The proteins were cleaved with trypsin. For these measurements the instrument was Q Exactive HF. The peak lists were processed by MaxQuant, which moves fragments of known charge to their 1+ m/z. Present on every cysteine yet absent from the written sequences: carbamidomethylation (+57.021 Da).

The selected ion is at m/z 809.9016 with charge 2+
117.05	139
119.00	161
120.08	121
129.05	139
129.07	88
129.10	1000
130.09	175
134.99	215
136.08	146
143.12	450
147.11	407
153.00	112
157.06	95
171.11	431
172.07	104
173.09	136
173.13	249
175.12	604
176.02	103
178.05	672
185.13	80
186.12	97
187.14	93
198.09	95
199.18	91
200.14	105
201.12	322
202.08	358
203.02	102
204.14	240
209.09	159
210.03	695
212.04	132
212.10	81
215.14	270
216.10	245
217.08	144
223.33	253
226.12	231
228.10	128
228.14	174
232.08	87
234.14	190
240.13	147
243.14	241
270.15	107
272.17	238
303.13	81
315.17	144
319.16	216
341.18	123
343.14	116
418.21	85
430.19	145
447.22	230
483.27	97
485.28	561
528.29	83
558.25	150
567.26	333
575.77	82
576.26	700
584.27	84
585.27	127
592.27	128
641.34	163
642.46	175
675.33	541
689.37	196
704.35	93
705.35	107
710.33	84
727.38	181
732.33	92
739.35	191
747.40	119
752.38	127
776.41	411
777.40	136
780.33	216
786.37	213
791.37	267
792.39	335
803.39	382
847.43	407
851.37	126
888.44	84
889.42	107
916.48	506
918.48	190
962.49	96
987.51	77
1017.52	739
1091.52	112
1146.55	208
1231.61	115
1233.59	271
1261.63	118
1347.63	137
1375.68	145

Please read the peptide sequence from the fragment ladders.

The 2+ precursor ion, m/z 809.9016, has neutral mass 1617.789 Da.

Reading from the C-terminal end, the y series starts at water plus a proton (19.018):
y1 147.11: +128.09 = K
y2 204.14: +57.03 = G
y3 319.16: +115.02 = D
y4 447.22: +128.06 = Q
y5 576.26: +129.04 = E
y6 675.33: +99.07 = V
y7 803.39: +128.06 = Q
y8 916.48: +113.09 = L/I
y9 1017.52: +101.04 = T
y10 1146.55: +129.03 = E
y11 1233.59: +87.04 = S
y12 1347.63: +114.04 = N
Remainder from the last y ion to MH+: 271.17 = residues not identified by this step

Sequence with mass gaps: [gap 271.17]NSETLQVEQDGK. L = Leu or Ile.

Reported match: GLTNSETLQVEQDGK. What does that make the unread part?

- GLT: calculated 271.153, observed 271.17
Whole peptide: calculated 1617.785 Da, measured 1617.789.

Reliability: 0.99
Fragment matches:
147.11: y1 +K
204.14: y2 +G
319.16: y3 +D
447.22: y4 +Q
576.26: y5 +E
675.33: y6 +V
803.39: y7 +Q
916.48: y8 +L
1017.52: y9 +T
1146.55: y10 +E
1233.59: y11 +S
1347.63: y12 +N
171.11: b2 +GL
129.10: y1-H2O
130.09: y1-NH3
186.12: y2-H2O
430.19: y4-NH3
558.25: y5-H2O
786.37: y7-NH3
584.27: b6-H2O
143.12: a2
303.13: int(TNS)